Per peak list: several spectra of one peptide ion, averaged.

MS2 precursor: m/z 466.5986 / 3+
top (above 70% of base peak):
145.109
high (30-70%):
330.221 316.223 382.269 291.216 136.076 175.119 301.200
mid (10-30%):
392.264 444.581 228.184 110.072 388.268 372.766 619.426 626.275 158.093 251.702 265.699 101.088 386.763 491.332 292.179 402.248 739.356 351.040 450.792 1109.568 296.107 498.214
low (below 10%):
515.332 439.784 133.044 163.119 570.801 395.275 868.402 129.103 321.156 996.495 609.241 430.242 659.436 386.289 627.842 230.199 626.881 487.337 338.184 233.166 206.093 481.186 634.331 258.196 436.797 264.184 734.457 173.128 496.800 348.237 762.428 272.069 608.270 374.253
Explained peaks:
| m/z | ion |
|---|---|
| 175.119 | y1 |
| 338.184 | y2 |
| 498.214 | y3 |
| 626.275 | y4 |
| 739.356 | y5 |
| 868.402 | y6 |
| 570.801 | y7(2+) |
| 258.196 | b1 |
| 265.699 | b2(2+) |
| 659.436 | b3 |
| 330.221 | b3(2+) |
| 386.763 | b4(2+) |
| 450.792 | b5(2+) |
| 158.093 | y1-NH3 |
| 321.156 | y2-NH3 |
| 481.186 | y3-NH3 |
| 608.270 | y4-H2O |
| 609.241 | y4-NH3 |
| 230.199 | a1 |
| 515.332 | int K(itraq4)EI |
| 133.044 | immonium C(cam) |
| 136.076 | immonium Y |
| 145.109 | cleaved tag |
Suggested sequence: (itraq4)-LK(itraq4)EIQC(cam)YR (confident, 99%)
Mods: an iTRAQ 4-plex tag on the N-terminus, an iTRAQ 4-plex tag on K2 and carbamidomethylation on C6
Chemical formula: C56[13C]6H104N16[15N]2O16S
Protein's organism: Arabidopsis thaliana
Residues whose order the peaks leave open: none

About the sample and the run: Species sampled: Arabidopsis thaliana. Fragmentation method: HCD.